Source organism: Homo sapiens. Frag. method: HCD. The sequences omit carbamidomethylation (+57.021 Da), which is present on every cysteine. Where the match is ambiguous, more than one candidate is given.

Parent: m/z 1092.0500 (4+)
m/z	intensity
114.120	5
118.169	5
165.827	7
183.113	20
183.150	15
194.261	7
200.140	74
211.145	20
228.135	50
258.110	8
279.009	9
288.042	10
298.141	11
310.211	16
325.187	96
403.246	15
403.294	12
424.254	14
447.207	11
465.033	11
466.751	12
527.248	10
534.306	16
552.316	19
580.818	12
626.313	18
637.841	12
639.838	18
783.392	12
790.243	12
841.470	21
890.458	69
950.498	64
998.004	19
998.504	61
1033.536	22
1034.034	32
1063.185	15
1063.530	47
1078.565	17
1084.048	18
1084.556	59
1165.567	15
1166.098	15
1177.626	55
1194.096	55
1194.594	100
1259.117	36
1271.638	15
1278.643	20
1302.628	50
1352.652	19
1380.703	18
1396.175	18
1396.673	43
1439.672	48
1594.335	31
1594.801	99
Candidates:
#1 QVPVQPEATQVPLVSSTSEGYTASQ[+0.9840]PLYQPSHATEQRPQK 80%
What each peak is: 1194.594 (y21^2) | 1594.801 (y29^2) | 325.187 (b3) | 200.140 (a2) | 890.458 (y15^2) | 950.498 (b9) | 998.504 (y17^2) | 1084.556 (y19^2) | 1177.626 (b11) | 1302.628 (y23^2) | 228.135 (b2) | 1063.530 (y29^3) | 1396.673 (y25^2) | 1259.117 (y22^2) | 1034.034 (y18^2) | 1278.643 (y11) | 211.145 (int PL) | 552.316 (b5) | 639.838 (y11^2) | 1078.565 (b10) | 534.306 (b5-H2O) | 183.150 (int PL-CO) | 1166.098 (y20^2) | 424.254 (b4) | 298.141 (int PEA) | 527.248 (int PEATQ) | 258.110 (int EQ)